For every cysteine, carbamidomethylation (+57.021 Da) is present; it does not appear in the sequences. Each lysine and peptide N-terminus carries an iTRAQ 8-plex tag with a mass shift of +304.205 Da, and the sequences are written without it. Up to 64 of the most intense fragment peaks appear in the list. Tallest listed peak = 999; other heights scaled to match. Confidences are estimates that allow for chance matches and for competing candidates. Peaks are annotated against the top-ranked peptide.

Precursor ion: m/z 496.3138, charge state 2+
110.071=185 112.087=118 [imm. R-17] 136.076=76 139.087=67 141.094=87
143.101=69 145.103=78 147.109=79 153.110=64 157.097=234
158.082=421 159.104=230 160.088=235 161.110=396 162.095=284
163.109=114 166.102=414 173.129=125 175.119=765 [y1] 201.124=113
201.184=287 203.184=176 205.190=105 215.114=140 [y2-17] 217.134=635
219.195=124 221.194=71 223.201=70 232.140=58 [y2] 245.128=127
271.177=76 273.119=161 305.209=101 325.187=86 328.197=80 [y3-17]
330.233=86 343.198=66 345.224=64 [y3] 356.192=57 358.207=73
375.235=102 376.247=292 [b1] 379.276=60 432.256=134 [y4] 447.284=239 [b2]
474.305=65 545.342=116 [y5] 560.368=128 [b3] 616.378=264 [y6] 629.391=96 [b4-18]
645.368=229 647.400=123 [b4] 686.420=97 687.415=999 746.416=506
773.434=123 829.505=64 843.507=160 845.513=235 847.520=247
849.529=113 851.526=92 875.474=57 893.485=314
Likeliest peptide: AALSLGR
Probability: 99%
Modifications: only the fixed ones
Formula: C36[13C]7H78N13[15N]O12
Calculated monoisotopic mass: 990.6129 Da
Explained intensity: 22%
Bond coverage: 6 of 6
Taxon: Phaeodactylum tricornutum
Residues whose order the peaks leave open: none

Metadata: Sample source (organism): Phaeodactylum tricornutum. Recorded for this sample: material: cells. Digestion enzyme: trypsin. MS/MS acquired on LTQ Orbitrap Velos.